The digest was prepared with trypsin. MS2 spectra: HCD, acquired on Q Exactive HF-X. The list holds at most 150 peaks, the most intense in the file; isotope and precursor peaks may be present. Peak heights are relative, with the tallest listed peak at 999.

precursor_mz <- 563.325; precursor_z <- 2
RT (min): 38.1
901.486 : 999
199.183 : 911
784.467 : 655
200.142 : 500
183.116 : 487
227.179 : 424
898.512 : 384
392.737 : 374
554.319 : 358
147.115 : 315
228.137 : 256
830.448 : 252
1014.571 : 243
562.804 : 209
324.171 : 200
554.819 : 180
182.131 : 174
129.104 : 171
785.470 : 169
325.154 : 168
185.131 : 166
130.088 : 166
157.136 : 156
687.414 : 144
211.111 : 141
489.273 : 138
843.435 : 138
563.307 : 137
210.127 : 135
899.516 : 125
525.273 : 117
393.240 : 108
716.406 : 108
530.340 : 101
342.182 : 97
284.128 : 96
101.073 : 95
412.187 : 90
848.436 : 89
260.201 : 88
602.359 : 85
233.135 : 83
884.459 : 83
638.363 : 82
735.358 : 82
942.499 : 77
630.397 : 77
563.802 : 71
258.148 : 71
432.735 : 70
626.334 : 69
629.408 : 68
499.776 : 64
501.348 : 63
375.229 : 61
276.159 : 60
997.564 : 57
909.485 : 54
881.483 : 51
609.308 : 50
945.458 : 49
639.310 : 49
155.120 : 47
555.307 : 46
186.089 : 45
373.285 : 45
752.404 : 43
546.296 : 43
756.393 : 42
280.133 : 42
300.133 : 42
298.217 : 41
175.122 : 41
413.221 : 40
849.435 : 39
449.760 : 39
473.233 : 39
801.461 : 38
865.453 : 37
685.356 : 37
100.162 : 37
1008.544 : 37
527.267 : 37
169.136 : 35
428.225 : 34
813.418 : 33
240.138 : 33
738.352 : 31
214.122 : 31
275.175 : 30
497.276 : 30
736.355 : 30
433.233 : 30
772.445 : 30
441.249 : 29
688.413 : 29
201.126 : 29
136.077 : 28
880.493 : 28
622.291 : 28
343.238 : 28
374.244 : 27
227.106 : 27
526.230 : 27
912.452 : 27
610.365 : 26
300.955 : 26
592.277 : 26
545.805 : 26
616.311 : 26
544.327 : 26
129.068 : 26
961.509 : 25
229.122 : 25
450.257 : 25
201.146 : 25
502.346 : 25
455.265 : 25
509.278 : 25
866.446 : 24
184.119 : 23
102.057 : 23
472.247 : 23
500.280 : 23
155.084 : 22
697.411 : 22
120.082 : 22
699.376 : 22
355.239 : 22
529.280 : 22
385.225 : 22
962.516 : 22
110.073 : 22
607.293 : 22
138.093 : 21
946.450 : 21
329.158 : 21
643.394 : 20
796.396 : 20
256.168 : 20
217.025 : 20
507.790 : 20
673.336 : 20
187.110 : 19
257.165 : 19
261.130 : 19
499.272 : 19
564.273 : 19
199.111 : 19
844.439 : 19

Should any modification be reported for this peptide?
None.

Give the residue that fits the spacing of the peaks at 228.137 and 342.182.
For a gap of 114.045, the match is asparagine (N), with residue mass 114.043.

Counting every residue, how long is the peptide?
It contains 10 residues.

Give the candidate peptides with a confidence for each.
{"QVNPGEQLIK": "99%"}

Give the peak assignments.
a(1): 101.073
immonium E: 102.057
y(1)-H2O: 129.104
y(1)-NH3: 130.088
y(1): 147.115
a(2): 200.142
a(2) M+1: 201.146
b(2)-H2O: 210.127
b(2)-NH3: 211.111
b(2): 228.137
y(2): 260.201
int(PGE): 284.128
b(3)-H2O: 324.171
b(3)-NH3: 325.154
b(3): 342.182
int(QLI): 355.239
y(3): 373.285
y(7)++: 392.737
y(7)++ M+1: 393.240
int(PGEQ): 412.187
y(8)-NH3++: 441.249
y(8)++: 449.760
y(4): 501.348
int(PGEQL): 525.273
precursor-H2O++: 554.319
precursor-H2O++ M+1: 554.819
b(6)-H2O: 607.293
y(5): 630.397
int(PGEQLI): 638.363
y(6): 687.414
y(6) M+1: 688.413
b(7)-H2O: 735.358
b(7)-H2O M+1: 736.355
y(7): 784.467
y(7) M+1: 785.470
b(8)-H2O: 848.436
b(8)-H2O M+1: 849.435
y(8)-H2O: 880.493
y(8)-NH3: 881.483
y(8): 898.512
y(8) M+1: 899.516